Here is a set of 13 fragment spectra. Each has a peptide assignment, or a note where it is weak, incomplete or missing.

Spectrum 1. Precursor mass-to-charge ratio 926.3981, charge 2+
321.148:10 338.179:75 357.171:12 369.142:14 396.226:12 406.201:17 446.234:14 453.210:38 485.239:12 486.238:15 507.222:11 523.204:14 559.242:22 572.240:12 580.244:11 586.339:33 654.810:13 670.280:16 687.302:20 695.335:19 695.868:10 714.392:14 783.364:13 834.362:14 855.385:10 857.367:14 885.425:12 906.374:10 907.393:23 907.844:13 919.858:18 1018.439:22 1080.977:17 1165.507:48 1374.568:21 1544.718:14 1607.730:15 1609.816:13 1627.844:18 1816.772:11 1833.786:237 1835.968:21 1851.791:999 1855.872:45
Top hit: EDKDAQFYC[Carbamidomethyl]ELN[Deamidated]YR, 0.90
Identified fragments: 338.18 -> y2; 453.21 -> y3; 695.34 -> y5; 855.39 -> y6; 1018.44 -> y7; 1165.51 -> y8; 1607.73 -> y12; 559.24 -> b5; 687.30 -> b6; 834.36 -> b7; 670.28 -> b6-NH3; 1851.79 -> precursor

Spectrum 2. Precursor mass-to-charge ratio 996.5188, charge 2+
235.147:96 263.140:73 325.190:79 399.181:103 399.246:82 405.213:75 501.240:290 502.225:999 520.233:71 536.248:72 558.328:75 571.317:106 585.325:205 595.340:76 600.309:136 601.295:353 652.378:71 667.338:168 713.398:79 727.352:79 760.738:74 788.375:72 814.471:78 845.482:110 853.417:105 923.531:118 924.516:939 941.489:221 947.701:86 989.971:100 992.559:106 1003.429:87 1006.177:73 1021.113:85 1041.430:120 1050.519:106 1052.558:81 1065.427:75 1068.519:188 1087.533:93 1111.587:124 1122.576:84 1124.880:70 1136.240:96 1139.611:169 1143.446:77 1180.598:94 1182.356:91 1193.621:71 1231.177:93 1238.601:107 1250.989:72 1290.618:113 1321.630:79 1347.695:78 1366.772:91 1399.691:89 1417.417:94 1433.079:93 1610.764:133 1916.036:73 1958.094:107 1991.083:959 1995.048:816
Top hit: VYIGSFWSQPLLVPDN[Deamidated]R, 0.60; else another sequence or form, 0.40
Identified fragments: 502.23 -> y4; 601.30 -> y5; 924.52 -> y8; 1052.56 -> y9; 1139.61 -> y10; 263.14 -> b2; 667.34 -> b6; 853.42 -> b7; 1068.52 -> b9; 1122.58 -> y10-NH3; 1050.52 -> b9-H2O; 235.15 -> a2; 405.21 -> internal-IGSF

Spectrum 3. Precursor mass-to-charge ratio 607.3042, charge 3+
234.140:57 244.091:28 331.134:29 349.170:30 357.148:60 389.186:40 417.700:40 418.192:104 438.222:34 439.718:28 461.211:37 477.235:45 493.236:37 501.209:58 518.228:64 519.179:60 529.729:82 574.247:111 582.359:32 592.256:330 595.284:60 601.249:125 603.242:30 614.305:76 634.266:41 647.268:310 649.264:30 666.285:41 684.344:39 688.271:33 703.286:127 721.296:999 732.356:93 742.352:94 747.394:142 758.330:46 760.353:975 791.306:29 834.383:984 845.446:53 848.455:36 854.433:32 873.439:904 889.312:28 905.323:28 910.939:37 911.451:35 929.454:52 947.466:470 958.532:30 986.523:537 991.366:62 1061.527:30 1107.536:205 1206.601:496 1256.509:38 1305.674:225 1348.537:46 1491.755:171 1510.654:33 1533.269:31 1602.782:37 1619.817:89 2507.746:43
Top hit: KMEEEILLLEDQN[Deamidated]SK, 0.95
Identified fragments: 234.14 -> y2; 349.17 -> y3; 477.24 -> y4; 592.26 -> y5; 721.30 -> y6; 834.38 -> y7; 417.70 -> y7²⁺; 947.47 -> y8; 389.19 -> b3; 518.23 -> b4; 647.27 -> b5; 760.35 -> b6; 873.44 -> b7; 986.52 -> b8; 574.25 -> y5-H2O; 703.29 -> y6-H2O; 929.45 -> y8-H2O; 742.35 -> b6-H2O; 732.36 -> a6; 845.45 -> a7; 958.53 -> a8; 244.09 -> internal-DQ; 519.18 -> internal-MEEE

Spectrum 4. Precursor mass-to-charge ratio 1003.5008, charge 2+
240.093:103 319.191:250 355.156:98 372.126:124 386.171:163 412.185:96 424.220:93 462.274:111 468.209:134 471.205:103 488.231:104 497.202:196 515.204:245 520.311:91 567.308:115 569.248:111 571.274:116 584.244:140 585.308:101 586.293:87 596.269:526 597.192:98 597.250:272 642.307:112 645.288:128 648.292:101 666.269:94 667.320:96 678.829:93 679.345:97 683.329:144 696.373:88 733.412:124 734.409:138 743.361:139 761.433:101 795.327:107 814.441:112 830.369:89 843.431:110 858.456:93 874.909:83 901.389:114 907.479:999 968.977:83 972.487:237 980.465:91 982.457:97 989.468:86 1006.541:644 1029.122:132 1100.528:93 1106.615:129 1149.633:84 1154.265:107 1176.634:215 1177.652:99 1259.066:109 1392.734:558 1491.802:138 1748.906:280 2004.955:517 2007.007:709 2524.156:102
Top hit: EQAN[Deamidated]AVSEAVVSSVN[Deamidated]TVATK, 0.75; else EQ[Deamidated]ANAVSEAVVSSVN[Deamidated]TVATK, 0.10
Identified fragments for the leading candidate: 319.19 -> y3; 733.41 -> y7; 907.48 -> y9; 1006.54 -> y10; 1176.63 -> y12; 1392.73 -> y14; 1491.80 -> y15; 1748.91 -> y18; 515.20 -> b5; 830.37 -> b8; 901.39 -> b9; 497.20 -> b5-H2O; 596.27 -> b6-H2O; 597.25 -> b6-NH3; 982.46 -> b10-H2O; 386.17 -> internal-QAN[Deamidated]A

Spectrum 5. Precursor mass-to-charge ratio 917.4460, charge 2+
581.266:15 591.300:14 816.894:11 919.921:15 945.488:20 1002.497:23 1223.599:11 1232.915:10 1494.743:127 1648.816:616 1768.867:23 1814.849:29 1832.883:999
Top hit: GQPGPP[Oxidation]GPQGPPGIGYEGR, 0.25; else GQPGPPGP[Oxidation]QGPPGIGYEGR, 0.05; else another sequence or form, 0.70
Identified fragments for the leading candidate: 581.27 -> y5; 945.49 -> y9; 1002.50 -> y10; 1494.74 -> y15; 1648.82 -> y17

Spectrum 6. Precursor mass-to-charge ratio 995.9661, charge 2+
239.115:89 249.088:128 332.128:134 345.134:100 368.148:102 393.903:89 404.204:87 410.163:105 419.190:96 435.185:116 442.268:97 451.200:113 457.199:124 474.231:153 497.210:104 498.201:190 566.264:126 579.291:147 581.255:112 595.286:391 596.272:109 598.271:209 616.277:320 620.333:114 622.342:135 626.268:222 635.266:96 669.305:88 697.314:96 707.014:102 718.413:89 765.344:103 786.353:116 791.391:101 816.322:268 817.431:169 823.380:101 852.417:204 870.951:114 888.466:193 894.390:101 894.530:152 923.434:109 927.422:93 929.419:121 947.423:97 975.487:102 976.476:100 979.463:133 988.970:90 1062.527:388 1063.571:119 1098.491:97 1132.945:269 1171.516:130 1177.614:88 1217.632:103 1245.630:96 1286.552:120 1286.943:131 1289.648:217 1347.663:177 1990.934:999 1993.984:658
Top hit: FFDSFGN[Deamidated]LSSASAIMGNPK, 0.75; else another sequence or form, 0.25
Identified fragments: 817.43 -> y8; 888.47 -> y9; 975.49 -> y10; 1062.53 -> y11; 1347.66 -> y14; 791.39 -> y16²⁺; 497.21 -> b4; 816.32 -> b7; 929.42 -> b8; 626.27 -> b5-H2O; 1990.93 -> precursor

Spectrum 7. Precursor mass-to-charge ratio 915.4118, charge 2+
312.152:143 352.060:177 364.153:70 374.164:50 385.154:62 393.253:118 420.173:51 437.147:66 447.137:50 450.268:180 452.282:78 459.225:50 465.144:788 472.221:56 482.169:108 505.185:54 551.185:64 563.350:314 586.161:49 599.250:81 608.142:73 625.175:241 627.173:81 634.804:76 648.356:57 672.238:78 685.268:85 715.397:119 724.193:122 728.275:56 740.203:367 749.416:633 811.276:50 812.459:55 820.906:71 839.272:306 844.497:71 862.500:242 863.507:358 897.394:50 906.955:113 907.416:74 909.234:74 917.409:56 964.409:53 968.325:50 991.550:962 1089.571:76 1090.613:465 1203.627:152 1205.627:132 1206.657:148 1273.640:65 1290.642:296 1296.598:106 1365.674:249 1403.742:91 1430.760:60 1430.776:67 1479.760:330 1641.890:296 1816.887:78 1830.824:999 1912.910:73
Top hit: C[Cysteinyl]ELC[Carbamidomethyl]DVELADLGFVK, 0.90
Identified fragments: 393.25 -> y3; 450.27 -> y4; 563.35 -> y5; 749.42 -> y7; 862.50 -> y8; 991.55 -> y9; 1090.61 -> y10; 1205.63 -> y11; 1365.67 -> y12; 352.06 -> b2; 465.14 -> b3; 625.18 -> b4; 740.20 -> b5; 839.27 -> b6; 968.33 -> b7; 844.50 -> y8-H2O; 447.14 -> b3-H2O; 437.15 -> a3; 811.28 -> a6

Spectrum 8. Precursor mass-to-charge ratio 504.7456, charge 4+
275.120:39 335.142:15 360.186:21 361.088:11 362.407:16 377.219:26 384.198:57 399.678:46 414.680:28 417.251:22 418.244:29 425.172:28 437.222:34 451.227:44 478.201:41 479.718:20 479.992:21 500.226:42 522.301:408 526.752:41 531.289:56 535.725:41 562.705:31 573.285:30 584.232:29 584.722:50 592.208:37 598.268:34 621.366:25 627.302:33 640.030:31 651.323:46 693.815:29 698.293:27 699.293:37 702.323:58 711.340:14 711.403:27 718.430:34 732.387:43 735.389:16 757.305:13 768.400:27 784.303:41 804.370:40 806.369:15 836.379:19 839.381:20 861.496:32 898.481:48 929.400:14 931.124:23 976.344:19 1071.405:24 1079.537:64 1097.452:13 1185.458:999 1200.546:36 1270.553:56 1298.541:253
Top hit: RGWDSSHEDDLPVYLAR, 0.80; else another sequence or form, 0.20
Identified fragments: 522.30 -> y4; 621.37 -> y5; 718.43 -> y6; 531.29 -> y9²⁺; 478.20 -> b8²⁺; 535.73 -> b9²⁺; 1185.46 -> b10; 1298.54 -> b11; 698.29 -> b12²⁺; 584.23 -> b10-H2O²⁺; 584.72 -> b10-NH3²⁺; 1270.55 -> a11

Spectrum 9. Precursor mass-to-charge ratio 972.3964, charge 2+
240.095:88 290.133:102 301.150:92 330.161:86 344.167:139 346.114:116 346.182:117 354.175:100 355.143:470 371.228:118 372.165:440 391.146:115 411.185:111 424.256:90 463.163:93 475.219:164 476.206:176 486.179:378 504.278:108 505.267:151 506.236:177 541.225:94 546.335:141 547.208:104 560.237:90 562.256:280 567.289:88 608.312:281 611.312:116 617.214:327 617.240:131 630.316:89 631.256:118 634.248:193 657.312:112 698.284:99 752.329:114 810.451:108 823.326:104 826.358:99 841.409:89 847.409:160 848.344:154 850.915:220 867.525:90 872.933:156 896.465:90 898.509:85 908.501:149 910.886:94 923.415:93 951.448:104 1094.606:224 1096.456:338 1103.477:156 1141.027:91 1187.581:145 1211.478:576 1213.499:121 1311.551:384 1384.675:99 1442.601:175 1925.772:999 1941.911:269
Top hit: QGWMMVDC[Carbamidomethyl]TC[Carbamidomethyl]LGEGSGR, 0.85; else another sequence or form, 0.15
Identified fragments: 562.26 -> y6; 1096.46 -> y10; 1211.48 -> y11; 372.17 -> b3; 634.25 -> b5; 848.34 -> b7; 355.14 -> b3-NH3; 486.18 -> b4-NH3; 617.21 -> b5-NH3; 344.17 -> a3

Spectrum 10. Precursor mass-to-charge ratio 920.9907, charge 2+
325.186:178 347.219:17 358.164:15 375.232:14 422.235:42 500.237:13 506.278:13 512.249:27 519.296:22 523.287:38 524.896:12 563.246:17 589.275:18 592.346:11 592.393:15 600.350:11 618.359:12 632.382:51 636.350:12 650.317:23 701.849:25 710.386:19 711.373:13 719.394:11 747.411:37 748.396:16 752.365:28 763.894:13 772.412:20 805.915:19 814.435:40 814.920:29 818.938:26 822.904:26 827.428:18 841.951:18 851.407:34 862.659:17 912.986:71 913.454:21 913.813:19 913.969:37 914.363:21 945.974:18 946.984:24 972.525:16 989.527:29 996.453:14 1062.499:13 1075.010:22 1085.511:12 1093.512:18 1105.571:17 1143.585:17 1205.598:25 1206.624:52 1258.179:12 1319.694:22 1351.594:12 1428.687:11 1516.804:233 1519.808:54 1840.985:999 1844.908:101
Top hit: [Delta:H(2)C(2)]-VAQPTITDNKDGTVTVR, 0.85; else another sequence or form, 0.15
Identified fragments: 375.23 -> y3; 632.38 -> y6; 747.41 -> y7; 989.53 -> y9; 1205.60 -> y11; 710.39 -> y13²⁺; 1516.80 -> y14; 325.19 -> b3; 422.24 -> b4; 523.29 -> b5; 972.53 -> y9-NH3; 701.85 -> y13-NH3²⁺; 618.36 -> b6-H2O

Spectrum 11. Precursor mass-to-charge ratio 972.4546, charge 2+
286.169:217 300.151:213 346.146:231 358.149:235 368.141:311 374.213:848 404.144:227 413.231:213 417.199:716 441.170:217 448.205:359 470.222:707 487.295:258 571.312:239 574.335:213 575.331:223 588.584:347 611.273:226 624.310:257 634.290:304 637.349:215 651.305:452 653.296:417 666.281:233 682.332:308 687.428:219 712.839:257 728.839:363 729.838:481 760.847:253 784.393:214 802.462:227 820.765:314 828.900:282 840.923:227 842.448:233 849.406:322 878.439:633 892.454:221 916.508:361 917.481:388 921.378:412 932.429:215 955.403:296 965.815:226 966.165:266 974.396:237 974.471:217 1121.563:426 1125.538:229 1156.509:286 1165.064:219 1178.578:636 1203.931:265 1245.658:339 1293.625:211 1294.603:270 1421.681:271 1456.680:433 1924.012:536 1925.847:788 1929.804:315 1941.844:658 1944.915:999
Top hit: TSIDAYDNFDN[Deamidated]ISLAQR, 0.98
Identified fragments: 374.21 -> y3; 487.30 -> y4; 574.34 -> y5; 687.43 -> y6; 802.46 -> y7; 917.48 -> y8; 1178.58 -> y10; 1293.63 -> y11; 1456.68 -> y12; 728.84 -> y12²⁺; 417.20 -> b4; 651.31 -> b6; 470.22 -> b5-H2O

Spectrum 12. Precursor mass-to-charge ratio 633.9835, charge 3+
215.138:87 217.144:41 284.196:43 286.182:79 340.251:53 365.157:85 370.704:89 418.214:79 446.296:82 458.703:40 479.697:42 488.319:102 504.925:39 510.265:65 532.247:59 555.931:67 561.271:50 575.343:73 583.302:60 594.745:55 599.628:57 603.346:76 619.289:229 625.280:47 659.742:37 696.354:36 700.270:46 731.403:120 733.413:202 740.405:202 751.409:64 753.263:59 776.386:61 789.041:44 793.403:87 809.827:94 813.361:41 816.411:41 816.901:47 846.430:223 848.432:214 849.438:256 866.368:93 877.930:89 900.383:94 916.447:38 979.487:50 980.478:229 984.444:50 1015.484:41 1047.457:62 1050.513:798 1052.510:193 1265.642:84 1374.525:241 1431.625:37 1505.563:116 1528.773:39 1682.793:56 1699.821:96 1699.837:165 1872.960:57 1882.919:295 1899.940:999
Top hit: SLNGHEFDFIHDVNKK, 0.90
Identified fragments: 488.32 -> y4; 603.35 -> y5; 740.41 -> y6; 370.70 -> y6²⁺; 696.35 -> y11²⁺; 1528.77 -> y12; 793.40 -> y13²⁺; 1699.82 -> y14; 900.38 -> b8; 1047.46 -> b9; 813.36 -> b14²⁺; 1682.79 -> y14-NH3; 1899.94 -> precursor

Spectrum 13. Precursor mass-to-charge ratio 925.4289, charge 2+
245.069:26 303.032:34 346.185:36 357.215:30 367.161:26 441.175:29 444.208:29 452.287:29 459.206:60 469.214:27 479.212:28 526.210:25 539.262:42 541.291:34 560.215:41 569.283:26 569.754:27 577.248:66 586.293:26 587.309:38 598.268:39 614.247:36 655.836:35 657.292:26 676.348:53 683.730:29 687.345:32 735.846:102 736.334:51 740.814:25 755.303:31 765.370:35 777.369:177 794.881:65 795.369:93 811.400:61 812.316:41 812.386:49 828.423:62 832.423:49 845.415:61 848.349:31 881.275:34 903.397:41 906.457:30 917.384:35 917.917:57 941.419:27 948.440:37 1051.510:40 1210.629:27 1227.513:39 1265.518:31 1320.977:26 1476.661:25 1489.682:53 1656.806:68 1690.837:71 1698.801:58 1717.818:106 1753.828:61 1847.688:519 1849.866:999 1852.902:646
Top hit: TEIDKPSQM[Oxidation]QVTDVQD, 0.40; else TEIDKP[Oxidation]SQMQVTDVQD, 0.10; else another sequence or form, 0.50
Identified fragments for the leading candidate: 577.25 -> y5; 459.21 -> b4; 587.31 -> b5; 1489.68 -> b13; 794.88 -> b14²⁺; 560.22 -> y5-NH3; 569.28 -> b5-H2O; 736.33 -> b13-H2O²⁺; 1698.80 -> b15-H2O

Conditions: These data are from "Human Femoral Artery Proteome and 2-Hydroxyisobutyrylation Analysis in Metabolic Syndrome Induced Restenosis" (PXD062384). Taxonomy: Homo sapiens. Digestion of the proteins employed trypsin. Instrument: timsTOF Pro. Fragments with a clear isotope pattern were recalculated as singly charged ions.